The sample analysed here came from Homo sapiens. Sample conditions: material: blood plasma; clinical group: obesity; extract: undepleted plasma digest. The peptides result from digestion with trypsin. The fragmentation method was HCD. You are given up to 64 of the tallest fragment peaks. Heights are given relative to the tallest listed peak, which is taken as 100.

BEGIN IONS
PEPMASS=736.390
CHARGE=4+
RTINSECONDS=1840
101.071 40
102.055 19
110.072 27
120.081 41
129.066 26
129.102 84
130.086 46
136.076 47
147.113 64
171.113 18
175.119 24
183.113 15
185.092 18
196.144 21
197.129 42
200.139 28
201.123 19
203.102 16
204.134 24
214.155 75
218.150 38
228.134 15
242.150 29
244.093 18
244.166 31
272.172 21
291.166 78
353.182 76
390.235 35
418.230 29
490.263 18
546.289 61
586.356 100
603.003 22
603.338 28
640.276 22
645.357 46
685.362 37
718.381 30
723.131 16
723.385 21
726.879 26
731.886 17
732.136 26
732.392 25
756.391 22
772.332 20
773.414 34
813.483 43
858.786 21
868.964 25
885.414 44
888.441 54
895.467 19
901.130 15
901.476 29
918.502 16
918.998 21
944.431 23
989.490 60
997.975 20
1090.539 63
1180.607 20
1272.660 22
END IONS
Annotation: y1 +K at 147.113, y2 +A at 218.150, y4 +AE at 418.230, y5 +Q at 546.289, y6 +V at 645.357, y7 +Q at 773.414, y8 +D at 888.441, y9 +T at 989.490, y10 +T at 1090.539, y25+++ at 901.130, b2 +QI at 242.150, y1-H2O at 129.102, y1-NH3 at 130.086, y2-H2O at 200.139, y2-NH3 at 201.123, y7-NH3 at 756.391, b3-NH3 at 353.182, b10-NH3 at 1180.607, b16-NH3++ at 868.964, a1 at 101.071, a2 at 214.155, precursor-H2O++++ at 731.886, precursor-NH3++++ at 732.136, internal TT-H2O at 185.092, internal TT at 203.102, internal QV at 228.134, internal DQ at 244.093, imm. E at 102.055, precursor-NH3++++ isotope at 732.392
Peptide: QIQVSWLREGKQVGSGVTTDQVQAEAK
Conf.: 90%
Mods: none
Molecular formula: C126H208N38O43
Monoisotopic mass: 2941.5257 Da
Intensity explained: 51%
Bonds covered: 10 of 26
Measured neutral mass: 2941.531 Da
Residues the ladder does not order: Q1-I2, Q3-V17, A24-E25